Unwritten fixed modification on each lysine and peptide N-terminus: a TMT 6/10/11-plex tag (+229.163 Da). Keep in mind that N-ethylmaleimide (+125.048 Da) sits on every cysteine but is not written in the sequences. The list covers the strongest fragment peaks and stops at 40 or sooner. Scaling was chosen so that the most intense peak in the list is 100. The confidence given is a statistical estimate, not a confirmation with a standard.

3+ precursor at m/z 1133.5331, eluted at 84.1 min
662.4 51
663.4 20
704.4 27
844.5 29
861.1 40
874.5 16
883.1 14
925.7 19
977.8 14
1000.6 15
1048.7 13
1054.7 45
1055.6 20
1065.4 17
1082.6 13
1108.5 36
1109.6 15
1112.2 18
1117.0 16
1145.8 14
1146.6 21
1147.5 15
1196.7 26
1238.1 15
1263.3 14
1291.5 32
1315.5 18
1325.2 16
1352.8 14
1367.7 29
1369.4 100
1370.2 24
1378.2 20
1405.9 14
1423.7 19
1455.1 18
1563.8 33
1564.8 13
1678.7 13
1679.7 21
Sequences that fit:
* NFVMVNLEDEEEPRDEDFSPDGGYIPR 90%
PTMs: only the fixed ones | Calculated monoisotopic mass: 3397.5612 Da | Mass error: +4.8 ppm | Explained intensity: 52% | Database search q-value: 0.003 | Source protein: Thioredoxin domain-containing protein 12 (Txndc12, Q9CQU0) | Protein positions: 86-112 | Neutral mass: 3397.577 Da | Specificity: one end was not made by the enzyme
Fragment annotation: 662.4 -> y6, 663.4 -> y6 M+1, 704.4 -> b4-NH3, 861.1 -> y15^2+, 874.5 -> y8, 925.7 -> y16^2+, 1054.7 -> y18^2+, 1108.5 -> y10, 1109.6 -> y10 M+1, 1112.2 -> y19^2+, 1263.3 -> b19^2+, 1291.5 -> b9, 1352.8 -> y12, 1369.4 -> b21^2+, 1455.1 -> y25^2+, 1678.7 -> b12

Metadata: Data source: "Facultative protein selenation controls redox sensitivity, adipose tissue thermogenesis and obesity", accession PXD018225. Biological source: Mus musculus. Enzymatic digestion was performed using trypsin. Acquisition details: instrument LTQ Orbitrap Velos, fragmentation CID. MS2 resolution: low (0.5 m/z tolerance).